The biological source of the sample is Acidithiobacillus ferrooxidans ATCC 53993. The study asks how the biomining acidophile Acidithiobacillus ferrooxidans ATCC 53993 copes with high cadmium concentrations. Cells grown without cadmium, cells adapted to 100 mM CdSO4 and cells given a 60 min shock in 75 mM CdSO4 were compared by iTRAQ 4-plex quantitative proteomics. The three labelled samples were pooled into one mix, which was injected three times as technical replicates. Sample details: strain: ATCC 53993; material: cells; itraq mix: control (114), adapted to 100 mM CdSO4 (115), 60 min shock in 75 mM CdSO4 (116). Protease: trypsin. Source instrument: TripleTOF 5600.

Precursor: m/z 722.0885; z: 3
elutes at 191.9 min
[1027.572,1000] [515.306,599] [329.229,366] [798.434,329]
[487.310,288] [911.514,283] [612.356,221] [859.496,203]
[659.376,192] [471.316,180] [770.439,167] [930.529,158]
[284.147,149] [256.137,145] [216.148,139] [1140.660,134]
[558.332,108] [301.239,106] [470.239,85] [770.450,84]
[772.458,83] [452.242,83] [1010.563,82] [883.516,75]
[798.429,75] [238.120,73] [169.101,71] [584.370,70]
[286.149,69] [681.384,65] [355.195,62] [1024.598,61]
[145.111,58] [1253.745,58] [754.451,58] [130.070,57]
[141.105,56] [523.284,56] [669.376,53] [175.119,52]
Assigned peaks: 175.119 (y1), 558.332 (y5), 659.376 (y6), 772.458 (y7), 859.496 (y8), 930.529 (y9), 1027.572 (y10), 1140.660 (y11), 1253.745 (y12), 216.148 (b1), 329.229 (b2), 515.306 (b3), 612.356 (b4), 798.434 (b5), 911.514 (b6), 1024.598 (b7), 286.149 (y2-17), 754.451 (y7-18), 1010.563 (y10-17), 487.310 (a3), 770.439 (a5), 883.516 (a6)
Candidate sequences:
1. (+144.10)-AIWPWLILPASLTAALQR (0.99)
Modified residues: an iTRAQ 4-plex tag on the N-terminus; Precursor mass error: -11.7 ppm; Backbone bonds with an ion: 14 of 17; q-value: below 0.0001; Protein: Chorismate lyase (DN052_04690, A0A2W1K781); Organism: Acidithiobacillus ferrooxidans; Neutral mass: 2163.244 Da